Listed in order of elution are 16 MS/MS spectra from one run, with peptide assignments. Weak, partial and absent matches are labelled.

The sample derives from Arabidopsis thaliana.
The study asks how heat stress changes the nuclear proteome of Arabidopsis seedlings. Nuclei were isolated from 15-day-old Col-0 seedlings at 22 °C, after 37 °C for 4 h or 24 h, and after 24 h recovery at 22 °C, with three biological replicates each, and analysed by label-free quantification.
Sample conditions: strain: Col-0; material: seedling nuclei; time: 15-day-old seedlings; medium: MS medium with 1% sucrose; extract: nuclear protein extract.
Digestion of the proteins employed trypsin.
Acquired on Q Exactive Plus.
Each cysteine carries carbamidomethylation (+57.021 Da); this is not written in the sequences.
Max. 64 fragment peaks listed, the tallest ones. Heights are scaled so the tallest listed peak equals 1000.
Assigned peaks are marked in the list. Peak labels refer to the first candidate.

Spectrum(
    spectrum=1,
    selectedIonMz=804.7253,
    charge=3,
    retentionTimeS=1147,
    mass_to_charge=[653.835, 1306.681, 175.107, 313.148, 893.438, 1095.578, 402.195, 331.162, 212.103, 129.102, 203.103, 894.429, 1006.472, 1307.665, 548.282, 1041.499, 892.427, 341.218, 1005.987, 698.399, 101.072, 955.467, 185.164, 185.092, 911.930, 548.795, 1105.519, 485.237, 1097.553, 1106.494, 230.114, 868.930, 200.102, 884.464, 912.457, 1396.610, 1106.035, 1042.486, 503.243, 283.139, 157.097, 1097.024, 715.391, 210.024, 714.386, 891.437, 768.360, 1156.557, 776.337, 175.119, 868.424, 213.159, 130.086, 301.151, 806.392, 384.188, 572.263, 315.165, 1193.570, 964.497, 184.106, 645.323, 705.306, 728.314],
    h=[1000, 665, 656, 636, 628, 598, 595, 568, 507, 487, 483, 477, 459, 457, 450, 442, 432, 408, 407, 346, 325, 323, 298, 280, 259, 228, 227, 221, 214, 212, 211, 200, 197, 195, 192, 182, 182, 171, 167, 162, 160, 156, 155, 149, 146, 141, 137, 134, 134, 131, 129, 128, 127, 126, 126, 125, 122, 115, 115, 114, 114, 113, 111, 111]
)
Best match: no confident match
Measured neutral mass: 2411.154 Da

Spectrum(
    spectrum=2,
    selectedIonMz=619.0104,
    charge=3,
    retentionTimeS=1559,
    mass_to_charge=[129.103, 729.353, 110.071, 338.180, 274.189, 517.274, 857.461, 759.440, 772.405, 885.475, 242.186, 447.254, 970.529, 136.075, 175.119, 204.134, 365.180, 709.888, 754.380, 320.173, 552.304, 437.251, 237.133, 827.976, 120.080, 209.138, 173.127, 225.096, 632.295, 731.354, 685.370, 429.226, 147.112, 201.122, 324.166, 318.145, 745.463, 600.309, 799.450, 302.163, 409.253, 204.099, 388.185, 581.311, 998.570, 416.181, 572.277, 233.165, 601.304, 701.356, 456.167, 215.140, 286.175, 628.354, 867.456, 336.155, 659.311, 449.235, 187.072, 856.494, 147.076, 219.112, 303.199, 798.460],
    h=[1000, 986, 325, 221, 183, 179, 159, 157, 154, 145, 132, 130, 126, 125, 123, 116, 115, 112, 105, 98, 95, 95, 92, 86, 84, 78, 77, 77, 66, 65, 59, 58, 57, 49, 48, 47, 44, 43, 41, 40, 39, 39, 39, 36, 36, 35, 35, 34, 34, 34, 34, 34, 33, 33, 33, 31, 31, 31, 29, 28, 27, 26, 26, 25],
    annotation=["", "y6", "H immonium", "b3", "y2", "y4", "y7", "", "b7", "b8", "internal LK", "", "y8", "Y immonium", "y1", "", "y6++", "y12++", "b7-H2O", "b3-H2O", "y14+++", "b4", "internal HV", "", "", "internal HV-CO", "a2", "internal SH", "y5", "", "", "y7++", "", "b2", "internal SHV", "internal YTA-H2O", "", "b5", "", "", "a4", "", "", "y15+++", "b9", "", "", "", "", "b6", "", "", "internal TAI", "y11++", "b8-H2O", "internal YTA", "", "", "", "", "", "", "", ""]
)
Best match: LSHVYTAILKPDNEVR, 99%
Measured neutral mass: 1854.009 Da

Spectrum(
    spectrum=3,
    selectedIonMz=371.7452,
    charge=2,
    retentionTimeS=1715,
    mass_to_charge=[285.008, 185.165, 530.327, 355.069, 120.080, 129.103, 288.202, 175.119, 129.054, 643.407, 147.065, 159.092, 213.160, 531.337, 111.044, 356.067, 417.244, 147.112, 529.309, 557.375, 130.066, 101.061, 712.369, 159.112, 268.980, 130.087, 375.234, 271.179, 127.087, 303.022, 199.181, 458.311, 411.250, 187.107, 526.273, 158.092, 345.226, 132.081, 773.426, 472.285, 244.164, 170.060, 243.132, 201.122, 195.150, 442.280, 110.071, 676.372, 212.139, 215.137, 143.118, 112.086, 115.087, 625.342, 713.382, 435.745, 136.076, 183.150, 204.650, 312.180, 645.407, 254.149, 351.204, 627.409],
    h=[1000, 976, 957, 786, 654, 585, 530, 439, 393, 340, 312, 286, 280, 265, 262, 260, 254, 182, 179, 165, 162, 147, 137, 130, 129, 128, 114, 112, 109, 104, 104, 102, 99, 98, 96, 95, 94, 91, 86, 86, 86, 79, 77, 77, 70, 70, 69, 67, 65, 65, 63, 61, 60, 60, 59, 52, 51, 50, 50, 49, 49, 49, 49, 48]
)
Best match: unassigned
Measured neutral mass: 741.476 Da

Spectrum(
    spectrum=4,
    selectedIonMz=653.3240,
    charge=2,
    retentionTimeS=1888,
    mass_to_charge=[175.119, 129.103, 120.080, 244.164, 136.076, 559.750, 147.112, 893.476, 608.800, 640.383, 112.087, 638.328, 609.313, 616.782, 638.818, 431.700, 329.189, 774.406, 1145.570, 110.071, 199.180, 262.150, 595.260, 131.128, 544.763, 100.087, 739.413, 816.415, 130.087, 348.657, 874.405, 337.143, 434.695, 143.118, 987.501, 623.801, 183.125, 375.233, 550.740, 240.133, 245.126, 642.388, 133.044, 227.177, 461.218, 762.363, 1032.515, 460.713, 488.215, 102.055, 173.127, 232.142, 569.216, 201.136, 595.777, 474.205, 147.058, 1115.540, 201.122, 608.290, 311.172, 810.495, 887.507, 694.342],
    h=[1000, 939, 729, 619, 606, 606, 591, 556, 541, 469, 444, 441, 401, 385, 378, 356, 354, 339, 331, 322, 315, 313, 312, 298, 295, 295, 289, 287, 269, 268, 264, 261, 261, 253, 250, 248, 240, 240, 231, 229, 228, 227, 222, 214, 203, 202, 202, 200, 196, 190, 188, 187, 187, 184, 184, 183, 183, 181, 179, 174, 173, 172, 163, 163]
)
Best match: not identified
Measured neutral mass: 1304.633 Da

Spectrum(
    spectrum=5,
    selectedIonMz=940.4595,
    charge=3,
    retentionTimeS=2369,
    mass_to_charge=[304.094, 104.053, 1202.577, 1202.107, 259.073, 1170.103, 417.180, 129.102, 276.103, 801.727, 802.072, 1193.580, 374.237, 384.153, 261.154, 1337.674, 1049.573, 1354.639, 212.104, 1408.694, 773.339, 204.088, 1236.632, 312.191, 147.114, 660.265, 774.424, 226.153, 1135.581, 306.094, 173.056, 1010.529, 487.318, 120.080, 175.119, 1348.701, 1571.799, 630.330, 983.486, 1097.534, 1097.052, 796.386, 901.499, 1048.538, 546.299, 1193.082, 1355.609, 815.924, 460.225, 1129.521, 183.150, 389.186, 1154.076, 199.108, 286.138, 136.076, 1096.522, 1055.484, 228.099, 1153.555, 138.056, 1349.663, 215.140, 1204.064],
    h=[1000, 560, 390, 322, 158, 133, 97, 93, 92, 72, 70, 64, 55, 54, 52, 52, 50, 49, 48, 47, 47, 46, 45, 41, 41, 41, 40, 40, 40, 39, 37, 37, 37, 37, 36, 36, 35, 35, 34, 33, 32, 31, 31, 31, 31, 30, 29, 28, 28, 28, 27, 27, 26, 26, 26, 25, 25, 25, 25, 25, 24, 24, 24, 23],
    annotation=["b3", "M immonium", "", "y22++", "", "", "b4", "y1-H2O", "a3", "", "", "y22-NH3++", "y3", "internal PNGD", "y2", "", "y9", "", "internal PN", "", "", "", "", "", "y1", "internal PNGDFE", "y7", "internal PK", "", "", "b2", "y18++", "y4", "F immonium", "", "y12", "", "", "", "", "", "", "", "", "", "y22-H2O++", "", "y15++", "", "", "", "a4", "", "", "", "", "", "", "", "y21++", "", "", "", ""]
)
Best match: DGMLPNGDFELGPKPSDM(+15.99)KGTEILNK, 99%
Measured neutral mass: 2818.357 Da

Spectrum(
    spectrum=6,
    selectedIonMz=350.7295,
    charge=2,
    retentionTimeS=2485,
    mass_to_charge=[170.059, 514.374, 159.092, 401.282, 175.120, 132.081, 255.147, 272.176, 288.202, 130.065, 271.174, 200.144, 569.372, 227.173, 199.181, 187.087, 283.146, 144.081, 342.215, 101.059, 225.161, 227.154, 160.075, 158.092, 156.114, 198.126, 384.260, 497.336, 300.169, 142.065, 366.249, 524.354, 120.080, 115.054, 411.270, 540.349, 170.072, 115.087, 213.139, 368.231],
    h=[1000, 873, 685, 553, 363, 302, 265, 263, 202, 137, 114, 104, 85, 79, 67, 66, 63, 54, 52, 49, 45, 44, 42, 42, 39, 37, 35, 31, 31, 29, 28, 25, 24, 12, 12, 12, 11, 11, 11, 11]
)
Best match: unidentified
Measured neutral mass: 699.444 Da

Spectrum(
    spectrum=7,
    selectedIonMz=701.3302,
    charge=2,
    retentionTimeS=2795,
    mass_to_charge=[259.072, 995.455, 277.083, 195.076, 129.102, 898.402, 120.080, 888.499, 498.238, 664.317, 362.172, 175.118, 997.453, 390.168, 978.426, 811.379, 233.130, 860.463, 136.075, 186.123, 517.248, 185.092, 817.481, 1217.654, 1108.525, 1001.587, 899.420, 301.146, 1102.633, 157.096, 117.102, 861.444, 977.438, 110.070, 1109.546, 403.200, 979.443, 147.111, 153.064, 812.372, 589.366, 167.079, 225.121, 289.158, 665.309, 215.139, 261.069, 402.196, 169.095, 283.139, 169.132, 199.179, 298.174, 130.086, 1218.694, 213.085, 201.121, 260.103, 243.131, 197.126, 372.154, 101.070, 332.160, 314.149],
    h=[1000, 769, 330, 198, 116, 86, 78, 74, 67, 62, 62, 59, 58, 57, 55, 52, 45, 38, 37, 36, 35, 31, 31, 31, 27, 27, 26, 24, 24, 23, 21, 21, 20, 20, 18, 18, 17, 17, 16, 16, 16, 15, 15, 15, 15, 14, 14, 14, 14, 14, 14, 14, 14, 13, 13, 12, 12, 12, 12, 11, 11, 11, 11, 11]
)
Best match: unassigned
Measured neutral mass: 1400.646 Da

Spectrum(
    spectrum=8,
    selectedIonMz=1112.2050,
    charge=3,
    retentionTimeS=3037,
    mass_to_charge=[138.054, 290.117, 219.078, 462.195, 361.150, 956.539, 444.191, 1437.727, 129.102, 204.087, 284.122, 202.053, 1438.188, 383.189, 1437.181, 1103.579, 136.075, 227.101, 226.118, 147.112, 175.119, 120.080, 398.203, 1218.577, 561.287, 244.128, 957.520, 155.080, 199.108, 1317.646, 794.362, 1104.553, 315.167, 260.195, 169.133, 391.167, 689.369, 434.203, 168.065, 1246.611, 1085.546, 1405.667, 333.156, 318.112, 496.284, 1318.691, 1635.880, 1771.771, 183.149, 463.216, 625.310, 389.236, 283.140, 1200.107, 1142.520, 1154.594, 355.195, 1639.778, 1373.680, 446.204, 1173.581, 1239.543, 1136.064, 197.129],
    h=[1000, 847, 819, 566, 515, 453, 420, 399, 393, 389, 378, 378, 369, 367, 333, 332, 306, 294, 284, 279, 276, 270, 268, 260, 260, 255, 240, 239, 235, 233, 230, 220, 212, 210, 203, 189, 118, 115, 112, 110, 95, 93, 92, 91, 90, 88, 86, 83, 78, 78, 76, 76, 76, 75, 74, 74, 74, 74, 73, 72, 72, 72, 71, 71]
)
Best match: unidentified
Measured neutral mass: 3333.593 Da

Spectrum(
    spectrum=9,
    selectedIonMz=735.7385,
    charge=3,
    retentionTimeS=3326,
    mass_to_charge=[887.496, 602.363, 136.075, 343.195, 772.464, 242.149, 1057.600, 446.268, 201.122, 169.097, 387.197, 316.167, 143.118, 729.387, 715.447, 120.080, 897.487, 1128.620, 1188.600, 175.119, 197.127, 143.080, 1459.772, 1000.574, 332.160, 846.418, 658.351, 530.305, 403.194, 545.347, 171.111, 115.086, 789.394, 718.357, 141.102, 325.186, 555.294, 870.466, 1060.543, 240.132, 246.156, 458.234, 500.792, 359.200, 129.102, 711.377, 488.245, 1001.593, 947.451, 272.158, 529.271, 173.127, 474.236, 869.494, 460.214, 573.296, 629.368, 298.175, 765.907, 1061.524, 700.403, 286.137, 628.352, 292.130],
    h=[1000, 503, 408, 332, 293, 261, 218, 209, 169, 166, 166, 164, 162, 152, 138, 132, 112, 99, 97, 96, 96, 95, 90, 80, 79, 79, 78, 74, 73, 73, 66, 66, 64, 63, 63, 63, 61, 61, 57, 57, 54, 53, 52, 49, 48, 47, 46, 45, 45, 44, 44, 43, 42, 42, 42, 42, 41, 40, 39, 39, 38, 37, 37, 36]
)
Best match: no confident match
Measured neutral mass: 2204.194 Da

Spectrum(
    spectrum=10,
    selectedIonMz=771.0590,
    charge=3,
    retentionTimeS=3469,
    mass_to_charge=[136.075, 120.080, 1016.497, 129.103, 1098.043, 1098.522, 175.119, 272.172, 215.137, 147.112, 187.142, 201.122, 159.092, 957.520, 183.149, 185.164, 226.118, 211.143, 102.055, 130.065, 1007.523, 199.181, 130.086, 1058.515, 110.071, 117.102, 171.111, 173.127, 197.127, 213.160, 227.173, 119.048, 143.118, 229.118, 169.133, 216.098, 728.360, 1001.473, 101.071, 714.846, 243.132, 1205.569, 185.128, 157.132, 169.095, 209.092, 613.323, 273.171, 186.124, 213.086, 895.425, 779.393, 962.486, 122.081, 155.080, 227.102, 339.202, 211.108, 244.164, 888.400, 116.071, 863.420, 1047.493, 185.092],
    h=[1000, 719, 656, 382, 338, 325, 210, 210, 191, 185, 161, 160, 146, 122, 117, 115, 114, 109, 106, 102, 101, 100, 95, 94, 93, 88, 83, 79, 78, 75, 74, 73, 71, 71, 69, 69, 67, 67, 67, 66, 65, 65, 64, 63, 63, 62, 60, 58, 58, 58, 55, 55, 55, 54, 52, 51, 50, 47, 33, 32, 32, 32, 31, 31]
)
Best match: unidentified
Measured neutral mass: 2310.155 Da

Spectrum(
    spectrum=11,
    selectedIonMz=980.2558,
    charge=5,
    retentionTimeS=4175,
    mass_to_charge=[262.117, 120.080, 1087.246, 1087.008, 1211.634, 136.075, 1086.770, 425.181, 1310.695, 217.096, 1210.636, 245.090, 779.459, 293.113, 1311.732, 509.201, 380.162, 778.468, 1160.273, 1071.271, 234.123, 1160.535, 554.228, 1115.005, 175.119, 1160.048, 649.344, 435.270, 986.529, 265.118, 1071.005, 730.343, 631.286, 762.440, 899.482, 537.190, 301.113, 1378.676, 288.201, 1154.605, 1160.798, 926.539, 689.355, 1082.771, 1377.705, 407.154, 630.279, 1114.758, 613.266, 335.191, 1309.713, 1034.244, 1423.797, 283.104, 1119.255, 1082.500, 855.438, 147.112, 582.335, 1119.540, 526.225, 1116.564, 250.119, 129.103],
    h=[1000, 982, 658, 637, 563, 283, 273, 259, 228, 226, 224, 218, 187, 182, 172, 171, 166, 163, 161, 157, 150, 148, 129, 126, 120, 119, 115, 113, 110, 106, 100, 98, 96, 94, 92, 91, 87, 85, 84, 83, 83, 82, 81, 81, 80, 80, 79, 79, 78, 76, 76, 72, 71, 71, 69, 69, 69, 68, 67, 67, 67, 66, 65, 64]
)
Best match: not identified
Measured neutral mass: 4896.243 Da

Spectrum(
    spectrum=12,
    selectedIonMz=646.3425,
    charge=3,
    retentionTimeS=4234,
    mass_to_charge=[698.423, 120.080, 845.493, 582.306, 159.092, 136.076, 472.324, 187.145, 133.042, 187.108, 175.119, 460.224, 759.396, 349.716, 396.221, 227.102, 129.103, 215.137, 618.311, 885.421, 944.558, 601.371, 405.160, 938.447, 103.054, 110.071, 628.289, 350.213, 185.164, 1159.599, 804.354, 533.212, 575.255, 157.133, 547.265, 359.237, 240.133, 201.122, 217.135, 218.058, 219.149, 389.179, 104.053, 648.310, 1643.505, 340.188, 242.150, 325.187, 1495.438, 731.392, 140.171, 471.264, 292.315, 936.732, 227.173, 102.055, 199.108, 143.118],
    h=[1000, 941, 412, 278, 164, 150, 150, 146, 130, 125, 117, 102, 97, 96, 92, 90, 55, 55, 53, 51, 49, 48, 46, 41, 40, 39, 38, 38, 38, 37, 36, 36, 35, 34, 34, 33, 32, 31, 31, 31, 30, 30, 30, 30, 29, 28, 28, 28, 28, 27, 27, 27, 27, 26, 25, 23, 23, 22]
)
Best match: unassigned
Measured neutral mass: 1936.006 Da

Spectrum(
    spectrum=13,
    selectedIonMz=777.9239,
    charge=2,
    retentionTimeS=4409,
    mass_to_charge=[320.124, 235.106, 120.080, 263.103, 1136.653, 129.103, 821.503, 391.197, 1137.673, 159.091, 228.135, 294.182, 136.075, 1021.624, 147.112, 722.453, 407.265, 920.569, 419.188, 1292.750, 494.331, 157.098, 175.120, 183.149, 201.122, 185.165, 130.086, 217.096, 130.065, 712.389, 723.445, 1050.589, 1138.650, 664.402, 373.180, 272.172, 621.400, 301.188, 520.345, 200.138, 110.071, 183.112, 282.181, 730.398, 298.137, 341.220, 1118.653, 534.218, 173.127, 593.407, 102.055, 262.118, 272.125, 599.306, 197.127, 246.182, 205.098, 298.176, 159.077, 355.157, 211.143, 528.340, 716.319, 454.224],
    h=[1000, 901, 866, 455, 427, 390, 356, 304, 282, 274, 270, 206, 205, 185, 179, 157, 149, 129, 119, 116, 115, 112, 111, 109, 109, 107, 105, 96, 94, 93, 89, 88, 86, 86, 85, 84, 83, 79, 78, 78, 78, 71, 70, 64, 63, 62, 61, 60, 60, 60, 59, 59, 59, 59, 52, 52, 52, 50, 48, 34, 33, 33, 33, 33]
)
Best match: no reliable match
Measured neutral mass: 1553.833 Da

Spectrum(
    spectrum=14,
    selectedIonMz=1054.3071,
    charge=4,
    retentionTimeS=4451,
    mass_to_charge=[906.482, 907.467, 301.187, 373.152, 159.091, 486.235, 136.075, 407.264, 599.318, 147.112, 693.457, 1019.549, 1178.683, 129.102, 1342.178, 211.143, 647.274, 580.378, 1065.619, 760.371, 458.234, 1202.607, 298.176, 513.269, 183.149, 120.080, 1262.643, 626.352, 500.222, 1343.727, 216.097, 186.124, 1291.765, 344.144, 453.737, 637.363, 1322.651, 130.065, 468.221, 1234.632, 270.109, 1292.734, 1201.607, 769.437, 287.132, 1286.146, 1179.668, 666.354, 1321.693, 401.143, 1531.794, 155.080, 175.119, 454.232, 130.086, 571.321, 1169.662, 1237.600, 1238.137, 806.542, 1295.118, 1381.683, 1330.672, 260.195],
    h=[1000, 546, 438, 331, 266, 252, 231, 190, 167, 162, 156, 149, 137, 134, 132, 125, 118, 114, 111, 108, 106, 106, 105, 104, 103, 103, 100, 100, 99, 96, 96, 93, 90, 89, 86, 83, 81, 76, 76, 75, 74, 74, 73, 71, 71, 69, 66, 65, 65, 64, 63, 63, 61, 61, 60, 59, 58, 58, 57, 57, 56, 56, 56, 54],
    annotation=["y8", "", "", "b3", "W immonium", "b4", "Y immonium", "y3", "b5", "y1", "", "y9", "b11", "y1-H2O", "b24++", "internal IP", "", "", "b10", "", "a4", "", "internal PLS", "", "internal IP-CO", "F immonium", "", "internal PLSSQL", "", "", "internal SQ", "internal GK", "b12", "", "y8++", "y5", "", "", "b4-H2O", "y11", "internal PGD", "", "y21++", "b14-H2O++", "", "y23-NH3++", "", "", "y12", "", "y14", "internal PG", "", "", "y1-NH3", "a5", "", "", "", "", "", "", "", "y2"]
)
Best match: EGWIIGKPAILLYTADAGENWDRIPLSSQLPGDMVFIK, 90%
Measured neutral mass: 4213.199 Da

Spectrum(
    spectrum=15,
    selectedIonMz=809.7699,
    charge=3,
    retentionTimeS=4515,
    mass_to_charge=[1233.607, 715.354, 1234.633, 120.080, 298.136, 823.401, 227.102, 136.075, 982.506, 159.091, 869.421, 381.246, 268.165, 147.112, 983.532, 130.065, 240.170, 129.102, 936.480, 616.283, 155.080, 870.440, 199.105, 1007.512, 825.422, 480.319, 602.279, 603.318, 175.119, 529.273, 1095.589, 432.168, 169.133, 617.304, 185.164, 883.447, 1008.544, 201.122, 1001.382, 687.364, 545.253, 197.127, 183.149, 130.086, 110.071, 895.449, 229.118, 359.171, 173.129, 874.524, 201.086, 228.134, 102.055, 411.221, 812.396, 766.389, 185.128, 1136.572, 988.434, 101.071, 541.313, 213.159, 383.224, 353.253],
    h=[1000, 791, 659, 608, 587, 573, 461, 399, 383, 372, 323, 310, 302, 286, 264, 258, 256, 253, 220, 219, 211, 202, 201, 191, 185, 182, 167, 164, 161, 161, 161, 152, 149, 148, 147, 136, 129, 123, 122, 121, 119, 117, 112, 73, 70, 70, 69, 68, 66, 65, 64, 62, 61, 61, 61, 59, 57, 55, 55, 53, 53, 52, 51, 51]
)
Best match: not identified
Measured neutral mass: 2426.288 Da

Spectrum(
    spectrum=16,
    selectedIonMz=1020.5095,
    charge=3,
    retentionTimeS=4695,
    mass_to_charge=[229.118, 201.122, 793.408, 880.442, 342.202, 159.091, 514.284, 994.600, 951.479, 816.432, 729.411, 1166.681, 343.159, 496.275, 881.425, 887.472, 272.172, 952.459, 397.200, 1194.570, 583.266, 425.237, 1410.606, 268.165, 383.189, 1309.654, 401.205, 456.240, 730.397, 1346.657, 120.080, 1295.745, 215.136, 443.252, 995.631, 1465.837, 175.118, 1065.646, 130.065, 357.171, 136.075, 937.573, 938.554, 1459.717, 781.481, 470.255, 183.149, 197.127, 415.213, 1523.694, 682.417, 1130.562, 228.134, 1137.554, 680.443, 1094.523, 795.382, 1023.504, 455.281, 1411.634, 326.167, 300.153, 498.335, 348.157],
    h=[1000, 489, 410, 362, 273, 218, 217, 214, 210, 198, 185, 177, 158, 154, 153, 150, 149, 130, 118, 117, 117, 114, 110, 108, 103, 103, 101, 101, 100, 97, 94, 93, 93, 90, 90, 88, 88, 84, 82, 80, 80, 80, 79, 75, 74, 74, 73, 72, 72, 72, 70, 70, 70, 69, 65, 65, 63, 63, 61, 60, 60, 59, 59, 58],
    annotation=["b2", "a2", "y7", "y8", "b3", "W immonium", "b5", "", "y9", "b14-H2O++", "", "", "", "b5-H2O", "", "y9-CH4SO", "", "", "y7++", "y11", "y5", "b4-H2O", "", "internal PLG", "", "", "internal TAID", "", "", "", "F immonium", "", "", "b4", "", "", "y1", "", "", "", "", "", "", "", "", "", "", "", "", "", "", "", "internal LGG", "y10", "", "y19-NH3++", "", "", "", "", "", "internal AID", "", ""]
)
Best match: VELTAIDLQWMHVLSEGWASPLGGFM(+15.99)R, 90%
Protein: ATP sulfurylase 1, chloroplastic (APS1, Q9LIK9)
Measured neutral mass: 3058.507 Da